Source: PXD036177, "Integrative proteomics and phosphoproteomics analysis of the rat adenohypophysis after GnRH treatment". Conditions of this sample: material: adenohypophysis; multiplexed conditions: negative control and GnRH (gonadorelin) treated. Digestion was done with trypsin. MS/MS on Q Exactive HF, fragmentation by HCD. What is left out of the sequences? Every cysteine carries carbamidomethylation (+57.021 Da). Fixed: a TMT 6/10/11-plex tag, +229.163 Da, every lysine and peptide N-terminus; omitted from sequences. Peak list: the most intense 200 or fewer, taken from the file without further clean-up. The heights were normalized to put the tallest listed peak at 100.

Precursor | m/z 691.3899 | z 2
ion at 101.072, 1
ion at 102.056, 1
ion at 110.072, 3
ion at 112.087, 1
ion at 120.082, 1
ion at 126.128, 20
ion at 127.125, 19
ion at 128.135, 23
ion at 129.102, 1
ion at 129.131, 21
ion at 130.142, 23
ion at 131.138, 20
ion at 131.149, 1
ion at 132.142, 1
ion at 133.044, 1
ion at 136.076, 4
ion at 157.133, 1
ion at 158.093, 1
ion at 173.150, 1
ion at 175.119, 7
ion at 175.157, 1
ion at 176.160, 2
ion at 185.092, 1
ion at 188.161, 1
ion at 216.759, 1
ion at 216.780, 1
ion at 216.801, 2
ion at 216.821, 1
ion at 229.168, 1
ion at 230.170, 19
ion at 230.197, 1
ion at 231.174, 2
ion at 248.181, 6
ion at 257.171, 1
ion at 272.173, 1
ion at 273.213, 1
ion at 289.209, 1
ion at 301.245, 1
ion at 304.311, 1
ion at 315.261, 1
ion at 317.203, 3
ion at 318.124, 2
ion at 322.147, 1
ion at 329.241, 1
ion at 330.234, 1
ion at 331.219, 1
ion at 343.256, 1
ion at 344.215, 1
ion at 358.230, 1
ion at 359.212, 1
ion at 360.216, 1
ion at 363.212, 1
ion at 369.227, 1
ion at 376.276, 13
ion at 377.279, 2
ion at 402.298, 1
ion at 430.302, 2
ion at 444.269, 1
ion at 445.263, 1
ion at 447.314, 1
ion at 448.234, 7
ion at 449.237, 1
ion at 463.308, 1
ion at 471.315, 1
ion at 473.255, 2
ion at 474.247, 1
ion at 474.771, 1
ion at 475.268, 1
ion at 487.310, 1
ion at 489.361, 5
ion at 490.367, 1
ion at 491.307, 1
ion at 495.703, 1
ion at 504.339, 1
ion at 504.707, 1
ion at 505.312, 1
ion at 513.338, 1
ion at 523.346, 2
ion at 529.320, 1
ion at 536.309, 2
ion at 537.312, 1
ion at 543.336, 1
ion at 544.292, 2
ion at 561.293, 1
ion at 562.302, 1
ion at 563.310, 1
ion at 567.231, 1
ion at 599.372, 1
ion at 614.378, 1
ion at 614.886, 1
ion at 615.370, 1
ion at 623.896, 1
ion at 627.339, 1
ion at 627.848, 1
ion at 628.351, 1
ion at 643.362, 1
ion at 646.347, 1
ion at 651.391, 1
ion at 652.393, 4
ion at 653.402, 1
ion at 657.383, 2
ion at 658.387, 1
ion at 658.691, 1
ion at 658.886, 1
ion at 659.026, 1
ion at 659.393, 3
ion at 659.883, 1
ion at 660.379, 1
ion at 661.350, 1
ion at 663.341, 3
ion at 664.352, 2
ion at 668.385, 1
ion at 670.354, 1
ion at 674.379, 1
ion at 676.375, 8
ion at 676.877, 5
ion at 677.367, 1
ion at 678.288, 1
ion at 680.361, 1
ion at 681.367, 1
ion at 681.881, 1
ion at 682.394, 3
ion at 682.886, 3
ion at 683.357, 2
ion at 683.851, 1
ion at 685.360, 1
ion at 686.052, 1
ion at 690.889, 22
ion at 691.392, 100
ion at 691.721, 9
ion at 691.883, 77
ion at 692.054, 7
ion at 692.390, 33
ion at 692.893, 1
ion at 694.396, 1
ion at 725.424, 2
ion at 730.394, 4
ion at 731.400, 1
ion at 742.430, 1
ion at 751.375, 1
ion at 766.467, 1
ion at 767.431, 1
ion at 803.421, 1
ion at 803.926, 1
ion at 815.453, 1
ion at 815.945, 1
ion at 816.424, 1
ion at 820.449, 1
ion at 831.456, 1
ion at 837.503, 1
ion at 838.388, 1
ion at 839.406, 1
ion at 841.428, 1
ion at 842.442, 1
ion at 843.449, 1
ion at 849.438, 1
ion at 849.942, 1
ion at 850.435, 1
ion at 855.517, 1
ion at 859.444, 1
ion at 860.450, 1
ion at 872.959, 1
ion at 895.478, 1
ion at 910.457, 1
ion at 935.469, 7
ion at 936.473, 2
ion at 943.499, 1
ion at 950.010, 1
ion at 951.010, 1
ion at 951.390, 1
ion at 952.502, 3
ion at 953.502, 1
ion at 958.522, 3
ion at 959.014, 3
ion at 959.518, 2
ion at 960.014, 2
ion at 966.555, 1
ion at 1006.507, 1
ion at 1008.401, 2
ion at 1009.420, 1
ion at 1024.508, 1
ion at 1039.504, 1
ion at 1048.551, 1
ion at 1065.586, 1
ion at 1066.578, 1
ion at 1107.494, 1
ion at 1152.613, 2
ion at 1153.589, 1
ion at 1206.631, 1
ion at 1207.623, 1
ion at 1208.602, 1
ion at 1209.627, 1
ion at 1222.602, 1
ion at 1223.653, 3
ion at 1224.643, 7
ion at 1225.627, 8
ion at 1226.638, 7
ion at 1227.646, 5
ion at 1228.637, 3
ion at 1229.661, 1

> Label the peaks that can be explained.
376.276 y_1, 523.346 y_2, 652.393 y_3, 767.431 y_4, 895.478 y_5, 448.234 y_5^2, 952.502 y_6, 1065.586 y_7, 317.203 b_1, 487.310 b_3, 615.370 b_4, 730.394 b_5, 859.444 b_6, 1006.507 b_7, 935.469 y_6-17, 1048.551 y_7-17, 841.428 b_6-18, 289.209 a_1, 402.298 a_2, 682.394 precursor-18^2, 682.886 precursor-17^2, 691.392 precursor^2, 101.072 immonium Q, 102.056 immonium E, 120.082 immonium F, 230.170 whole tag, 126.128 reporter, 127.125 reporter, 128.135 reporter, 129.131 reporter, 130.142 reporter, 131.138 reporter, 131.149 reporter, 132.142 reporter+i, 231.174 whole tag+i, 377.279 y_1+i, 653.402 y_3+i, 731.400 b_5+i, 860.450 b_6+i, 936.473 y_6-17+i, 953.502 y_6+i

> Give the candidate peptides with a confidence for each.
SIGQDEFK, probability 99%
Probable co-eluting peptide: QCCGTDGVEANYIK (3+), giving 489.361 y_2, 766.467 y_4, 837.503 y_5, 951.390 b_6, 966.555 y_6